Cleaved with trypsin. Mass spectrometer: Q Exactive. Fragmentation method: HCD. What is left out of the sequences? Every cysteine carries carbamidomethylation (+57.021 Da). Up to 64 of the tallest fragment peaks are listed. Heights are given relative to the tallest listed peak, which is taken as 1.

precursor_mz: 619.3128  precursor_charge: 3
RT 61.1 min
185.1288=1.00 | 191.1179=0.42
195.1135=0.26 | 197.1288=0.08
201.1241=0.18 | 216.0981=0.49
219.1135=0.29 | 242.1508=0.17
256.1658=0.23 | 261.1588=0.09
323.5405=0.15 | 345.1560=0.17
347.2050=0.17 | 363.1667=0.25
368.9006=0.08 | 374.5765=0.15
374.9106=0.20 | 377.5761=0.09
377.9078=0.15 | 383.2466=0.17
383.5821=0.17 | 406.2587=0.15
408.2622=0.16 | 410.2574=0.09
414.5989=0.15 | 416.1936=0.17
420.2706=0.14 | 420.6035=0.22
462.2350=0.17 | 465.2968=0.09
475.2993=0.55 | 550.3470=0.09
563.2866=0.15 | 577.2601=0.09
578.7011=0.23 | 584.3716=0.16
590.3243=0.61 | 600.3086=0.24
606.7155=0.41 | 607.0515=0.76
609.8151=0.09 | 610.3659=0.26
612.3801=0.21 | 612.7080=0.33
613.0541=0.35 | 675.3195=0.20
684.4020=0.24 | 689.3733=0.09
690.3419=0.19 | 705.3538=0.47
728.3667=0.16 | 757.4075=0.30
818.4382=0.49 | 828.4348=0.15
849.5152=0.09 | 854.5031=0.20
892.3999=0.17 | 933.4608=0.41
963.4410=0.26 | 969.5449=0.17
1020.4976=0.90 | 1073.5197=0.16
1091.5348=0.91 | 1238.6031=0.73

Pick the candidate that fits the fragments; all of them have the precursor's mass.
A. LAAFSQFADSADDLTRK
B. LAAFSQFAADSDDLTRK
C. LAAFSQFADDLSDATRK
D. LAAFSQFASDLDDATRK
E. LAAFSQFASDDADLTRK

Best fit: D

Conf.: very high
Fragment matches:
b2	185.1288
int. AF-28	191.1179
int. SQ	216.0981
int. AF	219.1135
b3	256.1658
int. FSQ-18	345.1560
int. FSQ	363.1667
y4	475.2993
y5	590.3243
y12-17^2	675.3195
y6	705.3538
y7	818.4382
y8	933.4608
y9	1020.4976
y10-18	1073.5197
y10	1091.5348
y11	1238.6031